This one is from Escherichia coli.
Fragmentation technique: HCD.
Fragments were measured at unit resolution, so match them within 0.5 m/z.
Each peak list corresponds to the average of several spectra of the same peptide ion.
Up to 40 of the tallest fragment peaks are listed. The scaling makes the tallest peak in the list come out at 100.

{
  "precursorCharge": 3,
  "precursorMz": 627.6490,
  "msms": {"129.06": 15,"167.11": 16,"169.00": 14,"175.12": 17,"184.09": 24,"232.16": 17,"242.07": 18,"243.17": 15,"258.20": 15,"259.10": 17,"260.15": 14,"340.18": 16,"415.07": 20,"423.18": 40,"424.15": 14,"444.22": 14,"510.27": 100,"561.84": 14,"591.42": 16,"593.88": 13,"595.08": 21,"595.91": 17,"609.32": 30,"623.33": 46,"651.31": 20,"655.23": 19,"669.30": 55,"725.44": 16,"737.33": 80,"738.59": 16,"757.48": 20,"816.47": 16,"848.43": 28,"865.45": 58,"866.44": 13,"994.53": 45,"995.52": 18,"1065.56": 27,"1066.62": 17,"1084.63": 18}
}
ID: QMPALAGFAEQNISFTR (99%)
Mods: none
Formula: C83H129N23O25S
Backbone bonds with an ion: 9 of 16
Order taken from the database: Q1-G7, F15-T16
What each peak is: 510.27 is y4, 737.33 is y6, 865.45 is y7, 669.30 is b7, 623.33 is y5, 994.53 is y8, 423.18 is y3, 848.43 is y7-17, 1065.56 is y9, 651.31 is b7-18, 242.07 is b2-18, 995.52 is y8+i, 1066.62 is y9+i, 175.12 is y1, 232.16 is a2, 259.10 is y2-17, 816.47 is b8, 340.18 is b3-17, 258.20 is y2-18, 444.22 is b9(2+), 424.15 is y3+i, 866.44 is y7+i